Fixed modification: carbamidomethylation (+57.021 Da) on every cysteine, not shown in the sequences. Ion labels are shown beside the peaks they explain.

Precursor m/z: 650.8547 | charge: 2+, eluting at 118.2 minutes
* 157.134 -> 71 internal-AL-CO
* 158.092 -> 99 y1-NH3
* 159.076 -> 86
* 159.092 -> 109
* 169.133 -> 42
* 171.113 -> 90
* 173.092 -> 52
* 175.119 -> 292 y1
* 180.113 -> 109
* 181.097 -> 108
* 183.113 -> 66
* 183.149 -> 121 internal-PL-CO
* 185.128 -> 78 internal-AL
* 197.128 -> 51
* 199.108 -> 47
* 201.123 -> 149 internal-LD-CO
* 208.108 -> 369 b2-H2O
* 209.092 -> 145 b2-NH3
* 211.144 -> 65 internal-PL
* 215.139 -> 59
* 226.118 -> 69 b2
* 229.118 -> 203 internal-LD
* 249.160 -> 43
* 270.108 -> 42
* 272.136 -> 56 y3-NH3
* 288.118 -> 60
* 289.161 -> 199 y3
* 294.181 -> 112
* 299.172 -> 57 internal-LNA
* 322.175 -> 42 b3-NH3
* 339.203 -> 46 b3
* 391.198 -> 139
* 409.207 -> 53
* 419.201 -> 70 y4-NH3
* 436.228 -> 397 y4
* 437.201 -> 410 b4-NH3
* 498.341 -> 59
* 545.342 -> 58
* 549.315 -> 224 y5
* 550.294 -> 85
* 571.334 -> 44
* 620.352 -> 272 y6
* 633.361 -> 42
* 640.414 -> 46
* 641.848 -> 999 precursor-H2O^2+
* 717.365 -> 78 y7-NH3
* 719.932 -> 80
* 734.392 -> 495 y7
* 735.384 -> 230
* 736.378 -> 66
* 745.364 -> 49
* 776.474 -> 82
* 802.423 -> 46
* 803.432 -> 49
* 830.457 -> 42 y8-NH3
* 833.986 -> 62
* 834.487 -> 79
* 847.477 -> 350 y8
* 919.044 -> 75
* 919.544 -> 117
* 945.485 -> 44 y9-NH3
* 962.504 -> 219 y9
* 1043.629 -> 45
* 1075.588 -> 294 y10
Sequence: QPLDLNALFGGR
How sure: 99%
Alternatives: none close
Mods: none
Elemental formula: C58H93N17O17
Calculated mass: 1299.6935 Da
Precursor error: +1.0 ppm
Share of listed intensity explained: 70%
Bond coverage: 9 of 11
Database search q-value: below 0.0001
Protein match: tRNA (guanine-N(7)-)-methyltransferase (trmB, Q5LLK8)
Organism: Ruegeria pomeroyi
Order taken from the database: Q1-P2

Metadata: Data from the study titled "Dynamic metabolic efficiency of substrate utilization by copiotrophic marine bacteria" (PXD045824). The study covers Alteromonas macleodii and Ruegeria pomeroyi DSS-3. Sample conditions: strain: DSS-3; material: cells; medium: glucose + acetate. Proteins were digested with trypsin. Data acquired on Orbitrap Fusion.